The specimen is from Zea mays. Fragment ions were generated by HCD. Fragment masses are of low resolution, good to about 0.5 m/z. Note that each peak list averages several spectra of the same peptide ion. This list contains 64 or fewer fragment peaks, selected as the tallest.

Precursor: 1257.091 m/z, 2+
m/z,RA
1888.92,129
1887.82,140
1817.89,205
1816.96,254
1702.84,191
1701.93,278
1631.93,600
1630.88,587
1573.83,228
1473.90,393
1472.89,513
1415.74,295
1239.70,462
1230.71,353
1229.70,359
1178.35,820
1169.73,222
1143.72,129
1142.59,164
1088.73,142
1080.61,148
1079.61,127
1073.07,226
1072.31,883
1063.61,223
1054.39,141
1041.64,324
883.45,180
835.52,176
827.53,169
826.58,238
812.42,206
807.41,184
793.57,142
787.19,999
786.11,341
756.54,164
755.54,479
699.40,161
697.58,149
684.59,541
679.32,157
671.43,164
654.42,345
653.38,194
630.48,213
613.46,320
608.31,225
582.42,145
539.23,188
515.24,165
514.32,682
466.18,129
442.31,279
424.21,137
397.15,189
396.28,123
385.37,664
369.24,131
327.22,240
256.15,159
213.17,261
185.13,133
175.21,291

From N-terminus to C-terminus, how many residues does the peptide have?
Length: 27 residues.

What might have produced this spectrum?
* ASPDPSAADAGTGGESTSQAAAVEPIR (confident)

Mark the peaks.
{"y1": 175.21, "b3": 256.15, "y3": 385.37, "y4": 514.32, "y4 isotope": 515.24, "b7-H2O": 608.31, "y5": 613.46, "b8-H2O": 679.32, "y6": 684.59, "b8": 697.58, "y14-H2O++": 699.40, "y7": 755.54, "y7 isotope": 756.54, "b9": 812.42, "y8": 826.58, "b10": 883.45, "y10": 1041.64, "y23++": 1072.31, "b13-H2O": 1080.61, "y11": 1142.59, "y11 isotope": 1143.72, "y25++": 1178.35, "y12": 1229.70, "y14": 1415.74, "y15": 1472.89, "y15 isotope": 1473.90, "y16": 1573.83, "y17": 1630.88, "y17 isotope": 1631.93, "y18": 1701.93, "y18 isotope": 1702.84, "y19": 1816.96, "y19 isotope": 1817.89}